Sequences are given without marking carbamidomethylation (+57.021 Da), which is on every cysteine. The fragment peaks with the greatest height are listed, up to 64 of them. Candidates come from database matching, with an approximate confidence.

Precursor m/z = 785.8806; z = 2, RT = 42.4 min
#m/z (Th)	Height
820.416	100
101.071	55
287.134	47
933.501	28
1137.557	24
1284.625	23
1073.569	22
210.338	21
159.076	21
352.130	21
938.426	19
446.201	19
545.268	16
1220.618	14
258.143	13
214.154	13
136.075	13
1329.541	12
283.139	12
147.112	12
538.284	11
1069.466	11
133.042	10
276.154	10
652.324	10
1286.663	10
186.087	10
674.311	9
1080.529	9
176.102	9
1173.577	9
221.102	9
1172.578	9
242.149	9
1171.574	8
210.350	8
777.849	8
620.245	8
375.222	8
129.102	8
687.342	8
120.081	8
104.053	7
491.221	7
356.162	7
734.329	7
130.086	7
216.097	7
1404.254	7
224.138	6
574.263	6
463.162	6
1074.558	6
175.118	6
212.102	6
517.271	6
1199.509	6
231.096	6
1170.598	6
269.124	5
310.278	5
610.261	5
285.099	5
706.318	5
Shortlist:
- TGQFGM(ox)IPANYVEK: 99%
PTMs: oxidation on M6; Elemental formula: C70H107N17O22S; Calculated monoisotopic mass: 1569.7497 Da; Matched intensity: 66%; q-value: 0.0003
Labelled peaks:
y7 820.416
imm Q 101.071
b3 287.134
y8 933.501
y10 1137.557
y11 1284.625
b2 159.076
internal-FGM(ox) 352.130
internal-PANY 446.201
internal-PANYV 545.268
y11-CH4SO 1220.618
y2-H2O 258.143
imm Y 136.075
internal-PAN 283.139
y1 147.112
y4 538.284
y2 276.154
y5 652.324
internal-GQ 186.087
internal-PANYVE 674.311
y9 1080.529
b6-H2O 620.245
y3 375.222
y1-H2O 129.102
b7-CH4SO 687.342
imm F 120.081
imm M 104.053
b5 491.221
y1-NH3 130.086
b6-CH4SO 574.263
b3-H2O 269.124

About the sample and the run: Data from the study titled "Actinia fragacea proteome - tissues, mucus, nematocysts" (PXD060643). Sampled organism(s): Actinia fragacea. For digestion, trypsin was used. Measured on Q Exactive HF.